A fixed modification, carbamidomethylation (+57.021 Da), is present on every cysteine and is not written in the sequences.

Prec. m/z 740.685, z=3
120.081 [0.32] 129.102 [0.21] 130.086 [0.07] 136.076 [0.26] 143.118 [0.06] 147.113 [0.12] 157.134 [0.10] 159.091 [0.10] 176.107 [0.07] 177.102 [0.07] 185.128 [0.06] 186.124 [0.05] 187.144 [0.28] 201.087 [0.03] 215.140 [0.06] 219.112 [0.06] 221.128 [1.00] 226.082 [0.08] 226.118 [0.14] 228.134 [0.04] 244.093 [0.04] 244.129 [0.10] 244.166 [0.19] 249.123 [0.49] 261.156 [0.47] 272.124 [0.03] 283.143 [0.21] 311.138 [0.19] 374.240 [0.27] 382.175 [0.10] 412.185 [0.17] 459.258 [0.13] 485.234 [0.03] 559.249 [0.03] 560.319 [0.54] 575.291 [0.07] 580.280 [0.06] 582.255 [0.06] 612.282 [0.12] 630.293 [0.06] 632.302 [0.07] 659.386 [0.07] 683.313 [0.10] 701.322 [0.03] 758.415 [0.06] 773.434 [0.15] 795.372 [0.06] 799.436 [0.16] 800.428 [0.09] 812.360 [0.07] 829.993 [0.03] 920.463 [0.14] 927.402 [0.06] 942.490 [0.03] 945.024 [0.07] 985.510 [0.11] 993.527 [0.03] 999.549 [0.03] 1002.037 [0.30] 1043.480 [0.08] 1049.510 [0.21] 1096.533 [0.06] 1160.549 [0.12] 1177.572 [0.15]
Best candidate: TFYFAAENVQEM(+15.99)NVWLNK, probability 99%
PTMs: oxidation on M12; Molecular formula: C102H146N24O30S; Intensity explained: 73%; Precursor neutral mass: 2219.033 Da; Stretches of unproven order: T1-F2, E7-V9
Matched peaks: {"y1": 147.113, "y2": 261.156, "y3": 374.240, "y4": 560.319, "y5": 659.386, "y6": 773.434, "y7": 920.463, "y8": 1049.510, "y9": 1177.572, "b2": 249.123, "b3": 412.185, "b4": 559.249, "b5": 630.293, "b6": 701.322, "b9": 1043.480, "y1-H2O": 129.102, "y1-NH3": 130.086, "y2-NH3": 244.129, "y8-CH4SO": 985.510, "y9-NH3": 1160.549, "y9-H2O++": 580.280, "b5-H2O": 612.282, "b6-H2O": 683.313, "b7-H2O": 812.360, "a2": 221.128, "int(AE)": 201.087, "int(FA)": 219.112, "int(EN-H2O)": 226.082, "int(VQ)": 228.134, "int(EN)": 244.093, "int(AAE)": 272.124, "int(FY-CO)": 283.143, "int(FY)": 311.138, "int(YFA)": 382.175, "imm F": 120.081, "imm Y": 136.076, "imm W": 159.091}

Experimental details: Organism of origin: Homo sapiens. Protease for the digest: trypsin. Fragmented using HCD.